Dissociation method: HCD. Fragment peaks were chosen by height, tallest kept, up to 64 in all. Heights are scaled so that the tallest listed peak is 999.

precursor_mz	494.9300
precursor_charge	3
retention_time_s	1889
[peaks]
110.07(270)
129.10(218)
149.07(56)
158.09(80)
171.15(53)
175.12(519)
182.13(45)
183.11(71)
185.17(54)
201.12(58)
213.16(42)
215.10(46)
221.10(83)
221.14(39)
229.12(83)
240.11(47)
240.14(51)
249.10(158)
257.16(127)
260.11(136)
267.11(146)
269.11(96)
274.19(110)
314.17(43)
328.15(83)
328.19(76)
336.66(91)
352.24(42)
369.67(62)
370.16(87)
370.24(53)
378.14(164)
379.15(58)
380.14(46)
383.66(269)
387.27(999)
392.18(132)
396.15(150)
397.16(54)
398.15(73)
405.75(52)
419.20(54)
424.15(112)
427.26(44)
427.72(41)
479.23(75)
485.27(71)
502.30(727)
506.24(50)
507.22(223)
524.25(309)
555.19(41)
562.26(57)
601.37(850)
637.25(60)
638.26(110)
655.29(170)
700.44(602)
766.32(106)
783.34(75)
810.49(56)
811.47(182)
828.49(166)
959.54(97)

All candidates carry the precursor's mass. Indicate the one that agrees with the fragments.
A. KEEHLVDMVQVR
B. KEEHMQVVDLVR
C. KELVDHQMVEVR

B: KEEHMQVVDLVR.

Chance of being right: 0.99
Fragment annotation:
  175.12 y1
  274.19 y2
  387.27 y3
  502.30 y4
  601.37 y5
  700.44 y6
  828.49 y7
  959.54 y8
  524.25 b4
  655.29 b5
  328.15 b5^2
  783.34 b6
  392.18 b6^2
  158.09 y1-NH3
  257.16 y2-NH3
  370.24 y3-NH3
  485.27 y4-NH3
  810.49 y7-H2O
  811.47 y7-NH3
  405.75 y7-H2O^2
  240.14 b2-H2O
  370.16 b3-NH3
  506.24 b4-H2O
  507.22 b4-NH3
  638.26 b5-NH3
  766.32 b6-NH3
  383.66 b6-NH3^2
  185.17 LV-CO internal
  201.12 DL-CO internal
  213.16 LV internal
  215.10 VD internal
  229.12 DL internal
  249.10 EH-H2O internal
  260.11 MQ internal
  267.11 EH internal
  269.11 HM internal
  314.17 VVD internal
  328.19 VDL internal
  378.14 EEH-H2O internal
  380.14 EHM-H2O internal
  396.15 EEH internal
  397.16 HMQ internal
  398.15 EHM internal
  427.26 VVDL internal
  110.07 imm. H